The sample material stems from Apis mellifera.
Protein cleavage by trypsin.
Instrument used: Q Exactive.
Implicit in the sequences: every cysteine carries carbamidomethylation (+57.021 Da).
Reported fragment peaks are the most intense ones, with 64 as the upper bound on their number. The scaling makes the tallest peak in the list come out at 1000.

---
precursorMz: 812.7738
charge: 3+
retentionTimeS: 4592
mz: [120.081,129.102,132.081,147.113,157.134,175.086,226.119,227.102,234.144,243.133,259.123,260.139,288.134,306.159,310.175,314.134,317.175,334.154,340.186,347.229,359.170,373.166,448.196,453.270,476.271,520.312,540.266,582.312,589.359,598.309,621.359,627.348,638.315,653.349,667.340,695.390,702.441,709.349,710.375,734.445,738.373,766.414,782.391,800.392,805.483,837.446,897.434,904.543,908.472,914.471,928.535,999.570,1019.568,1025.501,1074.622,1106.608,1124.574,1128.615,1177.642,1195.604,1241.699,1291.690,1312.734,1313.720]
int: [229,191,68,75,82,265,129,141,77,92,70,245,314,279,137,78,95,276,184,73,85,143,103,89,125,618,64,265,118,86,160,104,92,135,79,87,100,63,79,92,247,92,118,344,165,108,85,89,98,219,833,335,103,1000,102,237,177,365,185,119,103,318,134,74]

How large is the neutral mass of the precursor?
From (m/z − 1.00728) × 3 we get 2435.300 Da.

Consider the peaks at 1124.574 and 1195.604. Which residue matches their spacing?
Measured gap 71.030 versus residue mass 71.037: a match to alanine (A).

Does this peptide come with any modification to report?
Negative.

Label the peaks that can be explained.
147.113 = y1 +K; 234.144 = y2 +S; 347.229 = y3 +I; 476.271 = y4 +E; 589.359 = y5 +L; 702.441 = y6 +I; 928.535 = y8 +PE; 999.570 = y9 +A; 1128.615 = y10 +E; 1241.699 = y11 +I; 621.359 = y11^2; 1312.734 = y12 +A; 288.134 = b2 +TW; 359.170 = b3 +A; 800.392 = b7; 1025.501 = b9 +PQ; 1124.574 = b10 +V; 1195.604 = b11 +A; 598.309 = b11^2; 129.102 = y1-H2O; 782.391 = b7-H2O; 260.139 = a2; 226.119 = int PQ; 227.102 = int PE; 243.133 = int IE; 314.134 = int PTD; 340.186 = int PEI; 453.270 = int PEIL; 582.312 = int PEILE; 638.315 = int PTDPQV

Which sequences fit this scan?
TWAKPTDPQVAIEAPEILEISK
Match probability: 99%

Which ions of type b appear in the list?
b2, b3, b7, b9, b10 and b11.